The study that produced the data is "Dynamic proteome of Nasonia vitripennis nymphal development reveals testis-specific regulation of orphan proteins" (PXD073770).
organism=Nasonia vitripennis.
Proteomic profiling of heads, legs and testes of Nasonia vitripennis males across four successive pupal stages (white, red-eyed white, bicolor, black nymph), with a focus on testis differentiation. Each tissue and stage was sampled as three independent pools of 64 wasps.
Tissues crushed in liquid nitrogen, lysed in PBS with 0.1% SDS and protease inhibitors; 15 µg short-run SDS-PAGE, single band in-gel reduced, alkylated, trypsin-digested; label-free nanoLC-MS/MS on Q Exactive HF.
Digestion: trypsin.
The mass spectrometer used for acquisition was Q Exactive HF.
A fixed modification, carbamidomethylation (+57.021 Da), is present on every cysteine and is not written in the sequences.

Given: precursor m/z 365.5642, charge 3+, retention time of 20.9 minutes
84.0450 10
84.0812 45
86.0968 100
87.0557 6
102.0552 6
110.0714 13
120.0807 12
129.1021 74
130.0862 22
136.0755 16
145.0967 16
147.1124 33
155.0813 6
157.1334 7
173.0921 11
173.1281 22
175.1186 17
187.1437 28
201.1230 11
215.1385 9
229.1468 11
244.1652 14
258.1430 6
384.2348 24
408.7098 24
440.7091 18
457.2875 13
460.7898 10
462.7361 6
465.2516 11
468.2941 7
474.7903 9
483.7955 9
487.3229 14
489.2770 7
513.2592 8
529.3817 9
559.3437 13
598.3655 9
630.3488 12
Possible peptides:
1. RLNLPRPTK | high, 90%
Matched intensity: 47%; Cleavages seen: 3 of 8; Measured neutral mass: 1093.671 Da; Residues the ladder does not order: R1-N3, P5-T8
Peaks accounted for: 84.0812 = K-NH3 immonium; 86.0968 = L/I immonium; 87.0557 = N immonium; 129.1021 = y1-H2O; 130.0862 = y1-NH3; 147.1124 = y1; 384.2348 = b3; 460.7898 = y8-H2O^2; 474.7903 = b8^2; 598.3655 = y5